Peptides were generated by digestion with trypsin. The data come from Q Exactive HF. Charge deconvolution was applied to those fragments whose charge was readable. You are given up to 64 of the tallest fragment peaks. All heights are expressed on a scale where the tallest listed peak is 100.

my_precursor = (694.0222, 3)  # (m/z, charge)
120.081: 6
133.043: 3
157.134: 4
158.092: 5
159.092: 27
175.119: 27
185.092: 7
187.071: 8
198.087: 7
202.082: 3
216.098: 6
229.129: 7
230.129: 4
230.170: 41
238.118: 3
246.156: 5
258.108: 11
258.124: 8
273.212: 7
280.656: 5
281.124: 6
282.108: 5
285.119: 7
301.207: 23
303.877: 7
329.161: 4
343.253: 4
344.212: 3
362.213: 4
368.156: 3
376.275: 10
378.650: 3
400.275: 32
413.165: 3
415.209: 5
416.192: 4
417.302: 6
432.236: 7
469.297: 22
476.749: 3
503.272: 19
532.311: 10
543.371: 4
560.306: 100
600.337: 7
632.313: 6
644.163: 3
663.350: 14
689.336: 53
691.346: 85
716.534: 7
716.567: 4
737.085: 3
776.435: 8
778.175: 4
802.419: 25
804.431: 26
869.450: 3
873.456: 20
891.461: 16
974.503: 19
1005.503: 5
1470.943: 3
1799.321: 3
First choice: [+229.1629]-AVC[+57.0215]MLSNTTAIGEAWAR
Confidence in the match: 99%
Modified residues: a TMT 6/10/11-plex tag on the N-terminus and carbamidomethylation on C3 | Monoisotopic mass: 2079.0444 Da | Matched intensity: 81% | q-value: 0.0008 | Order not shown by the fragments: none
Annotation:
133.043 imm(C(cam))
158.092 y1-17
159.092 imm(W)
175.119 y1
187.071 internal-GE
198.087 internal-NT-18
202.082 internal-SN
216.098 internal-NT
229.129 y2-17
230.129 internal-AW-28
230.170 tag ion
246.156 y2
258.108 internal-GEA
258.124 internal-AW
273.212 a1
301.207 b1
329.161 internal-AWA
400.275 b2
415.209 y3-17
432.236 y3
503.272 y4
532.311 a3
560.306 b3
632.313 y5
663.350 a4
689.336 y6
691.346 b4
776.435 a5
802.419 y7
804.431 b5
873.456 y8
891.461 b6
974.503 y9
1005.503 b7